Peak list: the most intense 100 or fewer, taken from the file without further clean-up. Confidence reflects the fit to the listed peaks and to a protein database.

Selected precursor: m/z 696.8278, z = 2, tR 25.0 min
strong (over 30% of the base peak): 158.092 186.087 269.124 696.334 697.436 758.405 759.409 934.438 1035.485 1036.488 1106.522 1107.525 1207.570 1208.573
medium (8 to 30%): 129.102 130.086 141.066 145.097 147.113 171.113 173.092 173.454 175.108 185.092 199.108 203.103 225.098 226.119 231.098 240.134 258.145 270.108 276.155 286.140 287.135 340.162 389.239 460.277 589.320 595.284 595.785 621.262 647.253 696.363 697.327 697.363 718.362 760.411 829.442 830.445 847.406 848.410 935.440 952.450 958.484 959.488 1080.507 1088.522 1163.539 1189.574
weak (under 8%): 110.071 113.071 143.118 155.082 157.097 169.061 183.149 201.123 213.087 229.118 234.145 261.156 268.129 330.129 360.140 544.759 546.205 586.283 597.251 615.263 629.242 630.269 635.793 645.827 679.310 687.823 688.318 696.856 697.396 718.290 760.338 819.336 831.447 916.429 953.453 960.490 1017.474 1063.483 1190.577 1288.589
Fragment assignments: y1-H2O (129.102) | y1-NH3 (130.086) | AT-CO internal (145.097) | y1 (147.113) | AT-H2O internal (155.082) | a2 (158.092) | b2-NH3 (169.061) | AT internal (173.092) | b2 (186.087) | y2-H2O (258.145) | b3-H2O (269.124) | b3-NH3 (270.108) | y2 (276.155) | b3 (287.135) | EEA internal (330.129) | b4-H2O (340.162) | y3 (389.239) | y4 (460.277) | y10-H2O++ (544.759) | y5 (589.320) | y11-H2O++ (595.284) | y11-H2O++ isotope (595.785) | p-H2O++ (687.823) | y6 (718.362) | y7 (847.406) | y7 isotope (848.410) | y8-H2O (916.429) | y8 (934.438) | y8 isotope (935.440) | y9-H2O (1017.474) | y9 (1035.485) | y9 isotope (1036.488) | y10 (1106.522) | y10 isotope (1107.525) | y11 (1207.570) | y11 isotope (1208.573)
Candidate peptides: {"NATATSEEEAIEK": "99%"}
PTMs: none
Formula: C56H93N15O26
Theoretical neutral mass: 1391.6416 Da
Precursor mass error: -0.4 ppm
Explained intensity: 54%
Bonds covered: 11 of 12
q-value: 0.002
Protein match: Carbamoyl phosphate synthase large chain (carB, A0AA86E1A4)
Position in protein: 690-702
Observed mass: 1391.641 Da
Order not shown by the fragments: N1-A2

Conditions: Species listed for the study: Sulfurospirillum multivorans and Sulfurospirillum cavolei NBRC 109482. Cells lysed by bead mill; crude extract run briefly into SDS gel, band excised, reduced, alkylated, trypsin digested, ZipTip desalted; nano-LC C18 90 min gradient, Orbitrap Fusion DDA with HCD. Recorded for this sample: material: cells; extract: crude extract, short SDS gel cleanup. The peptides result from digestion with trypsin. MS instrument: Orbitrap Fusion | fragmentation: HCD.